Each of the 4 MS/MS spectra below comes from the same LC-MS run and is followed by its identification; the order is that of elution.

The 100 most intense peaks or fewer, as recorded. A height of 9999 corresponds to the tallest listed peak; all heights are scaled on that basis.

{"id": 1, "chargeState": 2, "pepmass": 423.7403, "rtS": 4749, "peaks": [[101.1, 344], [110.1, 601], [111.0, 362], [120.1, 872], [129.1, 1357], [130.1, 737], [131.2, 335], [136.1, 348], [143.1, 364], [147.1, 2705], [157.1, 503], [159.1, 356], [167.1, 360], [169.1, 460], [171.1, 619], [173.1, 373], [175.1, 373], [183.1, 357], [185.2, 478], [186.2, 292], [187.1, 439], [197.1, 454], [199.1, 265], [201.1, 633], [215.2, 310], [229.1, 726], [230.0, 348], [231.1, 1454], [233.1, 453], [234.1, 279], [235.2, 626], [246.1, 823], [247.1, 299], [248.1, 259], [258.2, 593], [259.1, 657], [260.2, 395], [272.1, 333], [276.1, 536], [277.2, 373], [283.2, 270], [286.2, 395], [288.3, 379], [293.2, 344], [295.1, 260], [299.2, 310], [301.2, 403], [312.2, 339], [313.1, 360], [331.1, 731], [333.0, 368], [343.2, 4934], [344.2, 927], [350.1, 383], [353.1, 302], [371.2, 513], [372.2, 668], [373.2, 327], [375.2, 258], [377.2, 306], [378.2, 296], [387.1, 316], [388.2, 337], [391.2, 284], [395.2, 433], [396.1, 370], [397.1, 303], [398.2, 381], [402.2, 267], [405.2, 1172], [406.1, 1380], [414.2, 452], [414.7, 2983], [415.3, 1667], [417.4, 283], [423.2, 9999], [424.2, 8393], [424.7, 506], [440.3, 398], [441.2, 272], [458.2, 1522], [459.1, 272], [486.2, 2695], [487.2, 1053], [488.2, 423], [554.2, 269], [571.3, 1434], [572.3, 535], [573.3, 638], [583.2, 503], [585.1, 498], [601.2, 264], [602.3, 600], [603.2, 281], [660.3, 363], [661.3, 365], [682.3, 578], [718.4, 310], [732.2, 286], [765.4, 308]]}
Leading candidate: QFLDPVK, 0.99
PTMs: none
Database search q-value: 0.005
Protein's organism: Mus musculus
Observed mass: 845.466 Da
Labelled peaks: 147.1 -> y1 +K, 246.1 -> y2 +V, 343.2 -> y3 +P, 458.2 -> y4 +D, 571.3 -> y5 +L, 718.4 -> y6 +F, 276.1 -> b2 +QF, 601.2 -> b5 +LDP, 129.1 -> y1-H2O, 229.1 -> y2-NH3, 258.2 -> b2-H2O, 259.1 -> b2-NH3, 371.2 -> b3-H2O, 372.2 -> b3-NH3, 486.2 -> b4-H2O, 583.2 -> b5-H2O, 682.3 -> b6-H2O, 101.1 -> a1, 573.3 -> a5, 414.7 -> precursor-H2O 2+, 120.1 -> immonium F, 459.1 -> y4 M+1, 487.2 -> b4-H2O M+1, 572.3 -> y5 M+1

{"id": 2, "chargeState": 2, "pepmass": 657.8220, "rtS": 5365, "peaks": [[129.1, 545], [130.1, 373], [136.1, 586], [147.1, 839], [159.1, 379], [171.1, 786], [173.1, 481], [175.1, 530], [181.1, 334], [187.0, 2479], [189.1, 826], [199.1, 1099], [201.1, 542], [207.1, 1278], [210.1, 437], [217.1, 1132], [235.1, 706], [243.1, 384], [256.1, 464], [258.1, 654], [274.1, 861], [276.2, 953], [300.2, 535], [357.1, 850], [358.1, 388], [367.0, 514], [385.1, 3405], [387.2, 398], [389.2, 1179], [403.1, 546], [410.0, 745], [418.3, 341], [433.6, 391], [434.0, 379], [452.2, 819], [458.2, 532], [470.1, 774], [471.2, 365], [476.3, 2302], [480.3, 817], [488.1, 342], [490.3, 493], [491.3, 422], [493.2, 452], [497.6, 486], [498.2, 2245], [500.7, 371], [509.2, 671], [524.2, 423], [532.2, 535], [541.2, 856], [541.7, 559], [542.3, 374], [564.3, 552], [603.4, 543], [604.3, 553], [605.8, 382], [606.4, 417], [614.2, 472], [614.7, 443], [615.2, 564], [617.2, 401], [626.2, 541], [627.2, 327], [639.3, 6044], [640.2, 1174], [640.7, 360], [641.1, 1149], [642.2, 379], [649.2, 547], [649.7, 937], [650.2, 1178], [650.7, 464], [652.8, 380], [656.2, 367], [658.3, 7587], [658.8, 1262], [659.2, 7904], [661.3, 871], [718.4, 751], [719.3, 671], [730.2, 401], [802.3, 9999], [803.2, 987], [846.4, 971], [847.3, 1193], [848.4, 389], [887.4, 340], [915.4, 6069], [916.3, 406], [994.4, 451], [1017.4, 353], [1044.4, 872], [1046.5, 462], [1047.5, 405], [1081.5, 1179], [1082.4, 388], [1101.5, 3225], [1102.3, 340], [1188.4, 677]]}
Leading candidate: SFSM(ox)QDLTTIR, 0.90
PTMs: oxidation on M4
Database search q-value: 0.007
Protein's organism: Mus musculus
Observed mass: 1313.629 Da
Labelled peaks: 175.1 -> y1 +R, 389.2 -> y3 +TI, 490.3 -> y4 +T, 603.4 -> y5 +L, 718.4 -> y6 +D, 846.4 -> y7 +Q, 541.2 -> y9 2+ +SM(ox), 235.1 -> b2 +SF, 217.1 -> b2-H2O, 207.1 -> a2, 649.7 -> precursor-NH3 2+

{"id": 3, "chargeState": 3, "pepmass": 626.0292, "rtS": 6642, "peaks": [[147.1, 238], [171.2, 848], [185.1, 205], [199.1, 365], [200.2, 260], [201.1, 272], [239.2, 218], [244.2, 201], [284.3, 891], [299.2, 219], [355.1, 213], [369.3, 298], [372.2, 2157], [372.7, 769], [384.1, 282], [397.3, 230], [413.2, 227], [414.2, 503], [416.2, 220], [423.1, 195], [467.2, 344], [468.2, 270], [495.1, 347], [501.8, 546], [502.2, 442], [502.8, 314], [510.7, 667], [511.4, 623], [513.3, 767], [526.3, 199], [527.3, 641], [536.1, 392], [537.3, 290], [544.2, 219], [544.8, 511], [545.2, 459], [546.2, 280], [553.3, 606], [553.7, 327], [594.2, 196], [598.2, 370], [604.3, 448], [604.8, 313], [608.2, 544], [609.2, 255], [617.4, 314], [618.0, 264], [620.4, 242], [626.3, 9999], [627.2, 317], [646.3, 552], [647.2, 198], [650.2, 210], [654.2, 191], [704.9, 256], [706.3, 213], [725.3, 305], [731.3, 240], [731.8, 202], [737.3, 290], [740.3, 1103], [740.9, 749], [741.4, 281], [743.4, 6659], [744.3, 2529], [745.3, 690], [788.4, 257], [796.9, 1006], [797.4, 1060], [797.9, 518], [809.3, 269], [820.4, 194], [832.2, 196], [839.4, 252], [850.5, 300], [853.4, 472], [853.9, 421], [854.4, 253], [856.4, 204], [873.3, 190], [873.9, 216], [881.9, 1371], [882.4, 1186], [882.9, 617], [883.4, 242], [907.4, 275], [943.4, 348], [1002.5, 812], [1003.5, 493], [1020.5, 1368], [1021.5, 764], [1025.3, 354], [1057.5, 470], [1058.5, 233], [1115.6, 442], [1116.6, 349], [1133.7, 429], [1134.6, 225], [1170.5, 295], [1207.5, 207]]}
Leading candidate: LGLLATHLNSLPTEQLR, 0.99
PTMs: none
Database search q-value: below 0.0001
Protein's organism: Mus musculus
Observed mass: 1875.066 Da
Labelled peaks: 416.2 -> y3 +QLR, 545.2 -> y4 +E, 646.3 -> y5 +T, 743.4 -> y6 +P, 372.2 -> y6 2+, 856.4 -> y7 +L, 943.4 -> y8 +S, 1057.5 -> y9 +N, 1170.5 -> y10 +L, 704.9 -> y12 2+ +TH, 740.3 -> y13 2+ +A, 797.4 -> y14 2+ +L, 881.9 -> y16 2+ +GL, 171.2 -> b2 +LG, 284.3 -> b3 +L, 397.3 -> b4 +L, 706.3 -> b7 +ATH, 1020.5 -> b10 +LNS, 510.7 -> b10 2+, 1133.7 -> b11 +L, 527.3 -> y4-H2O, 1002.5 -> b10-H2O, 501.8 -> b10-H2O 2+, 647.2 -> y5 M+1, 744.3 -> y6 M+1, 1003.5 -> b10-H2O M+1, 1021.5 -> b10 M+1, 1058.5 -> y9 M+1, 1134.6 -> b11 M+1

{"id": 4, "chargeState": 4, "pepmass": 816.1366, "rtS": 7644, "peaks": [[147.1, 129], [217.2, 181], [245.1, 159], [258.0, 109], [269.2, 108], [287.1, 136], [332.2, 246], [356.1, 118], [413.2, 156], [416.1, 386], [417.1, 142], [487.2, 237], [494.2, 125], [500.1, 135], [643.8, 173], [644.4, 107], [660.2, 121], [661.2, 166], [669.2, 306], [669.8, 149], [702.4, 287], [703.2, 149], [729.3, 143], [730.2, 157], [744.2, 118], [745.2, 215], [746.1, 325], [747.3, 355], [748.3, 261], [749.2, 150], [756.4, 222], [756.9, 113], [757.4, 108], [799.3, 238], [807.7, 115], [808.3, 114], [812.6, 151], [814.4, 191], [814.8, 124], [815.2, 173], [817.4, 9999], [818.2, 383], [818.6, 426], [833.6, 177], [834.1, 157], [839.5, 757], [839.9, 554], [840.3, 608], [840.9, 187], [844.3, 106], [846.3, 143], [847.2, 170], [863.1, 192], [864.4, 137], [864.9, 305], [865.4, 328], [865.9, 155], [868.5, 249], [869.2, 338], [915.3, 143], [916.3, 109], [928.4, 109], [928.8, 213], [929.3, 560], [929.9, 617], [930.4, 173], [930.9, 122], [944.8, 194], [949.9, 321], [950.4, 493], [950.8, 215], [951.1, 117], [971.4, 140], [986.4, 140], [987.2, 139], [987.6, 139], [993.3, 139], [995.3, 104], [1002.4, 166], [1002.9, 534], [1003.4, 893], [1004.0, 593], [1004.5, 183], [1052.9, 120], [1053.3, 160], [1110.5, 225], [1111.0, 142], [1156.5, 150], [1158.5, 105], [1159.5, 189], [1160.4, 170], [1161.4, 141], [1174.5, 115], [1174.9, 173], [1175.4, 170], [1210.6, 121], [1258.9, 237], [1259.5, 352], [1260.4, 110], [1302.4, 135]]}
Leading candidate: ASQEPFSPAEDVM(ox)ETDLLEGLAANQDRPSK, 0.99
PTMs: oxidation on M13
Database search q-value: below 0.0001
Observed mass: 3260.517 Da
Labelled peaks: 147.1 -> y1 +K, 487.2 -> y4 +RPS, 986.4 -> y9, 1156.5 -> y11 +GL, 864.9 -> y16 2+, 929.3 -> y17 2+ +E, 1002.9 -> y18 2+ +M(ox), 287.1 -> b3 +ASQ, 416.1 -> b4 +E, 660.2 -> b6 +PF, 747.3 -> b7 +S, 1159.5 -> b11, 269.2 -> b3-H2O, 729.3 -> b7-H2O, 417.1 -> b4 M+1, 1160.4 -> b11 M+1

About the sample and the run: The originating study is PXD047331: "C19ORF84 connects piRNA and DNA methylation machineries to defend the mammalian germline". The sample was obtained from Mus musculus. The digest was prepared with trypsin. MS instrument: Orbitrap Fusion Lumos | fragmentation: HCD. Fragment masses are of low resolution, good to about 0.5 m/z.